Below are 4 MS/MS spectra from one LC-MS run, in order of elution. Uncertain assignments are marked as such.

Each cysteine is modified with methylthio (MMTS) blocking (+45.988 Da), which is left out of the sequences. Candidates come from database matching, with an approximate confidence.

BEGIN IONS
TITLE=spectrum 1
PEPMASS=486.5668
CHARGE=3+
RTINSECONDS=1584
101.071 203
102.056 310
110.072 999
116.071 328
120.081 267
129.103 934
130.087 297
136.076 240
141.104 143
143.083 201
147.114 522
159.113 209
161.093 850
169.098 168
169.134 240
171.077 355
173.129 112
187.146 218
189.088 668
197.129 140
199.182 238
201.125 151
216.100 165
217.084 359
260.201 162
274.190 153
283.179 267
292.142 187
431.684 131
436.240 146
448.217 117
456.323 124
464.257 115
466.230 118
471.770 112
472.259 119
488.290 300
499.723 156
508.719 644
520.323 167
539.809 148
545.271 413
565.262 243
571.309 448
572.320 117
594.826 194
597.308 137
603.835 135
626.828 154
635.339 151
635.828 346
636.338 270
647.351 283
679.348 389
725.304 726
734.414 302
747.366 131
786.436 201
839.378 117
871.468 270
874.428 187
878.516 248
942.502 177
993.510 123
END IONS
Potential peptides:
#1 GGTILPGHPTCGSSK (0.99)
Order not fixed by the main ion series: G1-T3, P6-G7, P9-G12
Fragment annotation: 110.07: imm H, 129.10: y1-H2O, 130.09: y1-NH3, 147.11: y1, 161.09: y3^2+, 216.10: b3, 292.14: int. PGH, 431.68: y8^2+, 499.72: y10-H2O^2+, 508.72: y10^2+, 565.26: y11^2+, 725.30: y7

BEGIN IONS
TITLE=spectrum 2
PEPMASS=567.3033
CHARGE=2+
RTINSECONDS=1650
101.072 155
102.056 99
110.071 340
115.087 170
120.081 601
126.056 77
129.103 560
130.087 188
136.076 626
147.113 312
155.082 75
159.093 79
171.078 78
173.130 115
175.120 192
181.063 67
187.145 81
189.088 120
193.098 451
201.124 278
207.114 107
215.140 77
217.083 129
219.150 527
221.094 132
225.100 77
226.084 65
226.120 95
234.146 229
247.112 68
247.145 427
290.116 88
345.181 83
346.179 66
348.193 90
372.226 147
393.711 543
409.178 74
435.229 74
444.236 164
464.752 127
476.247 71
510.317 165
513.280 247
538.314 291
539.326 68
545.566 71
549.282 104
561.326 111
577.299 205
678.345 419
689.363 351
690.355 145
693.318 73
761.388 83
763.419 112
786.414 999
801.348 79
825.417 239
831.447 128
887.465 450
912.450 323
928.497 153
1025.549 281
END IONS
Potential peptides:
#1 FVTPGSEQIR (0.45)
Fragment annotation: 101.07: imm Q, 102.06: imm E, 120.08: imm F, 175.12: y1, 219.15: a2, 247.15: b2, 345.18: y6^2+, 348.19: b3, 393.71: y7^2+, 435.23: y8-H2O^2+, 444.24: y8^2+, 689.36: y6, 786.41: y7, 887.47: y8

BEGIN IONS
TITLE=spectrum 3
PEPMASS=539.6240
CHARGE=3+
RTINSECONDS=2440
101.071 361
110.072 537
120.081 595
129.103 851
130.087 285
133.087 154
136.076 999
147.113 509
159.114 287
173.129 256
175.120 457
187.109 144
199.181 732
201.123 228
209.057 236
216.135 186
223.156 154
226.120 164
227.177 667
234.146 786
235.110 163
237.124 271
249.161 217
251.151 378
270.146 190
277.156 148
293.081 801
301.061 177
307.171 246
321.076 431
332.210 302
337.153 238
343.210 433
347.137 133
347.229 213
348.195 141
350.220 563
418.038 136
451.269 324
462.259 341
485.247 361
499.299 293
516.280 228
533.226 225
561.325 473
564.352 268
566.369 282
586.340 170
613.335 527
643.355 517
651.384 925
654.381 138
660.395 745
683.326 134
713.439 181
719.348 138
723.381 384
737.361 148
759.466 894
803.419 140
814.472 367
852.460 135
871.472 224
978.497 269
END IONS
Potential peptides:
#1 HLVPQGNGYSLYIR (0.99)
Order not fixed by the main ion series: H1-L2, P4-N7, Y12-I13
Fragment annotation: 101.07: imm Q, 110.07: imm H, 136.08: imm Y, 175.12: y1, 223.16: a2, 251.15: b2, 332.21: b3-H2O, 350.22: b3, 451.27: y3, 564.35: y4, 651.38: y5, 803.42: b8, 871.47: y7

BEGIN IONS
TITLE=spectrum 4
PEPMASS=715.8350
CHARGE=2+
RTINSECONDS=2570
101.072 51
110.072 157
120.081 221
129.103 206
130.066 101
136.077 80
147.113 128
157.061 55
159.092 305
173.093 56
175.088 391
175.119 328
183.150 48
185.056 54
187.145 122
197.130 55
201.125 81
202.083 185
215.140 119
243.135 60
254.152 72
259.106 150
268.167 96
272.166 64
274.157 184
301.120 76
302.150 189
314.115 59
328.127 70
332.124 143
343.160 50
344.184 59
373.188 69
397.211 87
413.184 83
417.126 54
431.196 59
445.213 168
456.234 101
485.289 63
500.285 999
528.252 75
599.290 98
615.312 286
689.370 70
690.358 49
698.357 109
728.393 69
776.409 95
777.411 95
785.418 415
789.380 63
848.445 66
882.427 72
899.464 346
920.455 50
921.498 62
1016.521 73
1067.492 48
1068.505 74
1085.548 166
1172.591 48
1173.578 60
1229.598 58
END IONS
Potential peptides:
#1 SNGSWNGIDPIDR (0.99)
Order not fixed by the main ion series: S1-N2, P10-D12
Fragment annotation: 159.09: imm W, 175.12: y1, 185.06: b2-NH3, 202.08: b2, 259.11: b3, 328.13: b4-H2O, 500.29: y4, 615.31: y5, 728.39: y6, 785.42: y7, 882.43: y8-NH3, 899.46: y8, 1068.51: y9-NH3, 1085.55: y9, 1172.59: y10, 1229.60: y11

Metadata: Sample origin: Saccharomyces cerevisiae. Sample details: material: mitochondria; method: Orbitrap Exploris 480, DDA positive mode. Protein cleavage by trypsin.